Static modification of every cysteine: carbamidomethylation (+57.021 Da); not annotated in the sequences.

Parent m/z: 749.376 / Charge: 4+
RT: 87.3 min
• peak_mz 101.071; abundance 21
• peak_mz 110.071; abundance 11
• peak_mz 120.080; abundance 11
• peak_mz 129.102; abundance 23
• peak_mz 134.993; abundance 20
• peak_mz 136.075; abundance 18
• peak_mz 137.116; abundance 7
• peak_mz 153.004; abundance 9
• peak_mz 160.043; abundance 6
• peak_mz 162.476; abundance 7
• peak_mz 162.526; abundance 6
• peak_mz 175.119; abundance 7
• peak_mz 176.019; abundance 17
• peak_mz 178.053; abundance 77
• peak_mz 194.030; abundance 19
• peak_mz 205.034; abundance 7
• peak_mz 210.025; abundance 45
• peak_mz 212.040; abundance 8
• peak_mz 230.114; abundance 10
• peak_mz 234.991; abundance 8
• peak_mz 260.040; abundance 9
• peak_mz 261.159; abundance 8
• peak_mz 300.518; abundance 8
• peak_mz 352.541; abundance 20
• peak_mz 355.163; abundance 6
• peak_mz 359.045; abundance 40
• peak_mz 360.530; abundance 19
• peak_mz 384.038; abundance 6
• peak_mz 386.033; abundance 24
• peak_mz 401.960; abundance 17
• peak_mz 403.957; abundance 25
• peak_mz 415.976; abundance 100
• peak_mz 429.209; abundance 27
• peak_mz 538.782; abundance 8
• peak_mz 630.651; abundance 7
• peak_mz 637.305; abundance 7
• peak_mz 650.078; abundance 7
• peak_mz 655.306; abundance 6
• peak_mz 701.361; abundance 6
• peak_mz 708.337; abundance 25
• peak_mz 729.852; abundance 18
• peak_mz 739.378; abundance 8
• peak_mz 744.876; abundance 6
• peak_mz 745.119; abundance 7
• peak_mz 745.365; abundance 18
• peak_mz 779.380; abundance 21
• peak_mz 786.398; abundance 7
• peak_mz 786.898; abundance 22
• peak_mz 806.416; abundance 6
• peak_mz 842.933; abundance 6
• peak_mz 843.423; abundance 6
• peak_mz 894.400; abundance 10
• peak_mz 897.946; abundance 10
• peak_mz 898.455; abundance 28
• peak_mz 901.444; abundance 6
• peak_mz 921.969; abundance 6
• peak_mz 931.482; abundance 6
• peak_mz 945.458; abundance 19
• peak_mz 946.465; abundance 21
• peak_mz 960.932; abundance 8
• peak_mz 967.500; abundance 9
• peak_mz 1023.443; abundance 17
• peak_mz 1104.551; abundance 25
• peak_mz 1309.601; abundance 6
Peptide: TGTYRQLFHPEQLITGKEDAANNYAR selected as M+1 [fairly confident]
Modifications: none; Calculated mass: 2992.4791 Da; Intensity explained: 28%; Backbone bonds with an ion: 12 of 25; Precursor neutral mass: 2993.475 Da (M+1 peak); Order not fixed by the main ion series: T1-F8, P10-Q12, T15-G16, N22-A25
Peak assignments: 101.071 imm(Q), 110.071 imm(H), 120.080 imm(F), 136.075 imm(Y), 175.119 y1, 630.651 y17+++, 637.305 y5, 655.306 y12++, 708.337 y6, 729.852 b12++, 744.876 precursor-NH3++++, 779.380 y7, 786.398 b13++, 786.898 b13++ isotope, 842.933 b14++, 894.400 y8, 921.969 b16++, 945.458 y17++, 967.500 b8, 1023.443 y9, 1104.551 b9, 1309.601 y12

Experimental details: Source organism: Homo sapiens. Recorded for this sample: material: UPS1 protein standard spike-in; dose: 100 fmol UPS1; method: Q Exactive shotgun LC-MS/MS. Protease used: trypsin. Fragmentation technique: HCD.